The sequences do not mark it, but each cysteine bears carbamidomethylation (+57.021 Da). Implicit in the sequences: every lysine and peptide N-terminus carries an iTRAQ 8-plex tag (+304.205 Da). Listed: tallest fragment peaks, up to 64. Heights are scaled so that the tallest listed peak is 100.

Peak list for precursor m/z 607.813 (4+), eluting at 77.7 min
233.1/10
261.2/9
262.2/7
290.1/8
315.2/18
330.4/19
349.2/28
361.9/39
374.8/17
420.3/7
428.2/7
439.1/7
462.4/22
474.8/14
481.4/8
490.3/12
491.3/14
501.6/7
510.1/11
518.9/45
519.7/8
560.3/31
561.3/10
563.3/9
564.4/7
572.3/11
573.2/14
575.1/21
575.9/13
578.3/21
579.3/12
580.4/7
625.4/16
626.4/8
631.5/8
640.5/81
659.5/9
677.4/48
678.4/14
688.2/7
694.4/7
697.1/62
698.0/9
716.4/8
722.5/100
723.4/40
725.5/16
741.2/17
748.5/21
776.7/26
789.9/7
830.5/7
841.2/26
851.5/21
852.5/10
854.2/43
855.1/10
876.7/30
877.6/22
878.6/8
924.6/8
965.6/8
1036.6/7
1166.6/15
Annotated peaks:
- y3, 349.2
- y6++, 361.9
- b1, 420.3
- y4, 462.4
- y8++, 490.3
- b2, 491.3
- y9++, 518.9
- b3-H2O, 560.3
- b3-H2O isotope, 561.3
- b3, 578.3
- y5, 625.4
- y5 isotope, 626.4
- b9-H2O++, 631.5
- b9++, 640.5
- b4-H2O, 659.5
- b4, 677.4
- b4 isotope, 678.4
- b10++, 697.1
- b11-H2O++, 716.4
- y6, 722.5
- y6 isotope, 723.4
- b11++, 725.5
- y12++, 741.2
- b5, 748.5
- y13++, 776.7
- y14++, 841.2
- y7, 851.5
- y7 isotope, 852.5
- b13++, 854.2
- y15++, 876.7
- y9, 1036.6
- b8, 1166.6
Call: DASVAEAW[+31.9898]LLGQEPYLSSR (confidence 90%)
Mods: dioxidation on W8
Molecular formula: C100[13C]7H166N27[15N]O36
Explained intensity: 72%
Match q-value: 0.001
Protein match: Spectrin beta chain (Sptbn1, A6JQC5)
Protein positions: 2025-2043
Stretches of unproven order: S17-R19

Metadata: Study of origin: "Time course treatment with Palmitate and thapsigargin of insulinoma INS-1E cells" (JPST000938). Source organism: Rattus rattus. Sample details: material: INS-1E insulinoma cells; strain: INS-1E. The sample was digested using trypsin. Precursors were fragmented using CID; instrument: LTQ Orbitrap Velos. Expect fragment mass errors of up to 0.5 m/z.